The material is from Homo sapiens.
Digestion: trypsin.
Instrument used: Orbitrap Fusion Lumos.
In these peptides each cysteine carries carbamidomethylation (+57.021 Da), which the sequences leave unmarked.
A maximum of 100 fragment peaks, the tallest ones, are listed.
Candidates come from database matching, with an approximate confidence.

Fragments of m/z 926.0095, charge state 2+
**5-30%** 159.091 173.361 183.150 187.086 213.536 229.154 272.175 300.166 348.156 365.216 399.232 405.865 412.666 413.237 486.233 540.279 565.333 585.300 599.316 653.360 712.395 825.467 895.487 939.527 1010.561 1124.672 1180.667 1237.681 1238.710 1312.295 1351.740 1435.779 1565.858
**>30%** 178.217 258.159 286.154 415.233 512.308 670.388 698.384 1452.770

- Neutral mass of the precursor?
  Take the m/z, subtract 1.00728, multiply what remains by 2, and you get 1850.004 Da.

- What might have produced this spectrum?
  VWITNGGLANIFTVFAK
Confidence: 0.99

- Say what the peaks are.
  immonium W	159.091
a2	258.159
internal WI-28	272.175
b2	286.154
internal WI	300.166
y3	365.216
b3	399.232
y5	565.333
y6	712.395
y7	825.467
y8	939.527
y9	1010.561
y11	1180.667
y12	1237.681
y13	1351.740
y14-17	1435.779
y14	1452.770
y15	1565.858

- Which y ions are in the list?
  y3, y5, y6, y7, y8, y9, y11, y12, y13, y14 and y15.